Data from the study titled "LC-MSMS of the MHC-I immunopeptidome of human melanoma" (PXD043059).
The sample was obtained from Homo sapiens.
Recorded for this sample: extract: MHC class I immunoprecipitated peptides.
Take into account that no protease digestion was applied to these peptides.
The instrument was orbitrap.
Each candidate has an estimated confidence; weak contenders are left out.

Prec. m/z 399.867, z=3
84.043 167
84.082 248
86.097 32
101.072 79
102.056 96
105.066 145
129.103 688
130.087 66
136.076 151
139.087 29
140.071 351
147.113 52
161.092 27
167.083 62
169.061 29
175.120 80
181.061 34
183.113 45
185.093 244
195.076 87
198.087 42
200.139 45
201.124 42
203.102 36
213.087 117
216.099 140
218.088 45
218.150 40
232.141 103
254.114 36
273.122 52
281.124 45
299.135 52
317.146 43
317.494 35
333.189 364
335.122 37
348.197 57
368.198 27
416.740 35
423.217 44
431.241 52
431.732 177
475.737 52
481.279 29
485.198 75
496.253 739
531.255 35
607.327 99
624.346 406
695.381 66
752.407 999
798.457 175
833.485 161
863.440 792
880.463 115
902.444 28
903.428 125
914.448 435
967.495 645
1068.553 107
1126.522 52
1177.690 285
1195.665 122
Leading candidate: ETSQGAKYTGR (99%)
Explained intensity: 61%
Bonds covered: 10 of 10
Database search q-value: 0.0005
From protein: Ubiquitin carboxyl-terminal hydrolase 54 (USP54, Q70EL1)
Location: 1515-1525
Taxon: Homo sapiens
Neutral mass: 1196.579 Da
Stretches of unproven order: none
Assignments: {"84.082": "imm K-17", "101.072": "imm Q", "102.056": "a1", "136.076": "imm Y", "175.120": "y1", "198.087": "int SQ-18", "200.139": "int AK", "203.102": "a2", "213.087": "b2-18", "216.099": "int SQ", "232.141": "y2", "273.122": "int SQG", "299.135": "int TSQ-18", "317.146": "int TSQ", "333.189": "y3", "348.197": "y6^2", "368.198": "y7-17^2", "431.732": "y8-18^2", "475.737": "y9-17^2", "485.198": "b5-18", "496.253": "y4", "607.327": "y5-17", "624.346": "y5", "695.381": "y6", "752.407": "y7", "863.440": "y8-17", "880.463": "y8", "967.495": "y9", "1068.553": "y10"}